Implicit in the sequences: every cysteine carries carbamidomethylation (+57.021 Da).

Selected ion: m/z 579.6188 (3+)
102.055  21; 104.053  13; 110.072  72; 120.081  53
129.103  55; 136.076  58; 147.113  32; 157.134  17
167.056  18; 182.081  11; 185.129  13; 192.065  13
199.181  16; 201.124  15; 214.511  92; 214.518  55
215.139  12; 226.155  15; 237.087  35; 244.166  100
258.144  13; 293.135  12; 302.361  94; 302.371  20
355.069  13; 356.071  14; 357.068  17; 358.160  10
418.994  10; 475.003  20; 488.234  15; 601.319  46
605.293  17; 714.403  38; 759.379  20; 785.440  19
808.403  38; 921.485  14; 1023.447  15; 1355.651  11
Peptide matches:
1. KFDVDMSEALIEDPK (prob. 99%)
PTMs: none
Calculated mass: 1735.8339 Da
Precursor mass error: +0.4 ppm
Matched intensity: 38%
Marked peaks: 102.055: immonium E, 104.053: immonium M, 120.081: immonium F, 129.103: y1-H2O, 147.113: y1, 226.155: y2-H2O, 244.166: y2, 358.160: IED internal, 488.234: y4, 601.319: y5, 605.293: b5, 714.403: y6, 785.440: y7, 1023.447: b9

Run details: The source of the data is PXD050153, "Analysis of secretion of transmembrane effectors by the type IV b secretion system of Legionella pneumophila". Sample organism: Legionella pneumophila. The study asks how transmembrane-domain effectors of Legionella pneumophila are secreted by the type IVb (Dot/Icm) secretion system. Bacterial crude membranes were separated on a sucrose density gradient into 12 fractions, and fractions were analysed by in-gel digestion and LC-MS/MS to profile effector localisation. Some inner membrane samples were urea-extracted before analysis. Proteins were subjected to digestion with trypsin. Instrument: Q Exactive; fragmentation: HCD.